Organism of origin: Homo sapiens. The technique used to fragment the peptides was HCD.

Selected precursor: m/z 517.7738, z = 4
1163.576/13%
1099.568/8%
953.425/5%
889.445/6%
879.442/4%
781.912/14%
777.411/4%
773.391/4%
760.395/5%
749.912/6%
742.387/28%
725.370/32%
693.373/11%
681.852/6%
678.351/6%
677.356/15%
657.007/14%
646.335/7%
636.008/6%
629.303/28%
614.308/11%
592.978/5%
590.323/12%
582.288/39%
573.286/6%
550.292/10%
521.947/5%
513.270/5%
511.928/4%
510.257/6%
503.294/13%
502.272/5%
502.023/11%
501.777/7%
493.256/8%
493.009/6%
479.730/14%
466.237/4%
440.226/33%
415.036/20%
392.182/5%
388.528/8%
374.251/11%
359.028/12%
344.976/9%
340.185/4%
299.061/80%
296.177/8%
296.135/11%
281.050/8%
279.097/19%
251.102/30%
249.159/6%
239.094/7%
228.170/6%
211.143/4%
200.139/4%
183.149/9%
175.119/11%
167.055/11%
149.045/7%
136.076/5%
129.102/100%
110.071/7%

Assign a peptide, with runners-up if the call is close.
VKDYISAKPLEMSSEAKAT
Certainty: 0.90

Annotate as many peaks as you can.
y9	953.425
y11	1163.576
y11(2+)	582.288
y12(2+)	646.335
y13(2+)	681.852
y14(2+)	725.370
y15(2+)	781.912
y17(3+)	614.308
y18(3+)	657.007
y18(4+)	493.009
b2	228.170
b7	777.411
y11-18(2+)	573.286
y15-17(2+)	773.391
b2-17	211.143
b7-17	760.395
precursor-18(4+)	513.270
int DYI	392.182
immonium Y	136.076
y18(4+) 13C	493.256